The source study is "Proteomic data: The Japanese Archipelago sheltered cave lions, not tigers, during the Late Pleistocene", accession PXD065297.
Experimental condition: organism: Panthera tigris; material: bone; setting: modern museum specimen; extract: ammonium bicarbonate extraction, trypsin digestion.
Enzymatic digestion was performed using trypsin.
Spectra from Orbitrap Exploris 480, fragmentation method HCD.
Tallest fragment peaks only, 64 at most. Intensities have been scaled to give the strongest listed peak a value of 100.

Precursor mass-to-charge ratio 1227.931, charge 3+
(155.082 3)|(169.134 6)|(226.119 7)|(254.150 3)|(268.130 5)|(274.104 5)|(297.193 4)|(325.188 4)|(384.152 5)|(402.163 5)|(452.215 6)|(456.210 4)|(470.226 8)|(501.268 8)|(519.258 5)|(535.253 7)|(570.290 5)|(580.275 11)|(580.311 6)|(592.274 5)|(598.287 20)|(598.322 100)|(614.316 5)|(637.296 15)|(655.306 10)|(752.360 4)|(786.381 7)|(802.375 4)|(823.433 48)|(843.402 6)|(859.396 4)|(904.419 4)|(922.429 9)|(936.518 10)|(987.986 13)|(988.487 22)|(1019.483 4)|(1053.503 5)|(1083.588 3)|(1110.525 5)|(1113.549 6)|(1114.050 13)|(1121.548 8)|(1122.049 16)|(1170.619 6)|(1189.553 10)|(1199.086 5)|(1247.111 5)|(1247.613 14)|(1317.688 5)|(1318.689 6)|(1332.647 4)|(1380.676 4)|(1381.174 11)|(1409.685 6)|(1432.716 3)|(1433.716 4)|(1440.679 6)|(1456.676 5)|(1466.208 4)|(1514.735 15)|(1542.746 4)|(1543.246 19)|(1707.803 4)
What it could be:
1. TGDAGPVGPP(ox)GPP(ox)GPPGPP(ox)GPPSGGFDFSFLPQPPQEK, very low
2. TGDAGPVGPP(ox)GPP(ox)GPP(ox)GPPGPPSGGFDFSFLPQPPQEK, very low
Localization is not certain.
Precursor neutral mass: 3680.771 Da
Labelled peaks, assuming the first:
(155.082 3) [internal GP]|(169.134 6) [none]|(226.119 7) [internal PQ]|(254.150 3) [internal GPV]|(268.130 5) [internal GPP(ox)]|(274.104 5) [b3]|(297.193 4) [none]|(325.188 4) [internal AGPV]|(384.152 5) [b5-H2O]|(402.163 5) [b5]|(452.215 6) [internal PPQE]|(456.210 4) [none]|(470.226 8) [none]|(501.268 8) [y4]|(519.258 5) [internal PP(ox)GPPG]|(535.253 7) [internal PP(ox)GPP(ox)G]|(570.290 5) [a7]|(580.275 11) [b7-H2O]|(580.311 6) [y5-H2O]|(592.274 5) [none]|(598.287 20) [b7]|(598.322 100) [y5]|(614.316 5) [none]|(637.296 15) [b8-H2O]|(655.306 10) [b8]|(752.360 4) [b9]|(786.381 7) [none]|(802.375 4) [none]|(823.433 48) [y7]|(843.402 6) [none]|(859.396 4) [none]|(904.419 4) [b11-H2O]|(922.429 9) [b11]|(936.518 10) [y8]|(987.986 13) [y18²⁺]|(988.487 22) [y18²⁺+i]|(1019.483 4) [b12]|(1053.503 5) [none]|(1083.588 3) [y9]|(1110.525 5) [none]|(1113.549 6) [none]|(1114.050 13) [none]|(1121.548 8) [y21²⁺]|(1122.049 16) [y21²⁺+i]|(1170.619 6) [y10]|(1189.553 10) [b14]|(1199.086 5) [none]|(1247.111 5) [y24²⁺]|(1247.613 14) [y24²⁺+i]|(1317.688 5) [y11]|(1318.689 6) [y11+i]|(1332.647 4) [none]|(1380.676 4) [y27²⁺]|(1381.174 11) [y27²⁺+i]|(1409.685 6) [none]|(1432.716 3) [y12]|(1433.716 4) [y12+i]|(1440.679 6) [b17]|(1456.676 5) [none]|(1466.208 4) [none]|(1514.735 15) [none]|(1542.746 4) [y31²⁺]|(1543.246 19) [none]|(1707.803 4) [b20]